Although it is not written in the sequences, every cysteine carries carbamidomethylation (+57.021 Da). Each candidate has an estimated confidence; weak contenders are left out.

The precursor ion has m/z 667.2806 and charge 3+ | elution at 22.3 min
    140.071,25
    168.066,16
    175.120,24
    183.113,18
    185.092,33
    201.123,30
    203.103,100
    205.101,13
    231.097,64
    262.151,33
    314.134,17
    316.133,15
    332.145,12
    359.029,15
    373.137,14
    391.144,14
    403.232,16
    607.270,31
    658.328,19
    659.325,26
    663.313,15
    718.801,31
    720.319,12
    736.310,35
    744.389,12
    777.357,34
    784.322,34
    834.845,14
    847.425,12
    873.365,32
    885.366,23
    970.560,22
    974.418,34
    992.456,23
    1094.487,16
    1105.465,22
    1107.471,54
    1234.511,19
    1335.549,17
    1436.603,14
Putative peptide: TETTMTTEMTHESEESR [secure, 99%]
Mods: none
Chemical formula: C77H126N22O36S2
Mass error: +2.7 ppm
Intensity explained: 55%
Cleavages seen: 13 of 16
Precursor neutral mass: 1998.820 Da
Residues whose order the peaks leave open: T1-E2, S13-E15
Peak identities: 203.103 (a2), 231.097 (b2), 736.310 (y6), 784.322 (y13^2+), 974.418 (y8), 262.151 (y2), 873.365 (y7), 718.801 (y12^2+), 607.270 (y5), 175.120 (y1), 885.366 (y15^2+), 1105.465 (y9), 1234.511 (y10), 314.134 (b3-H2O), 1335.549 (y11), 834.845 (y14^2+), 1436.603 (y12), 332.145 (b3)

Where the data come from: Protease used: trypsin. Ion dissociation was performed by HCD.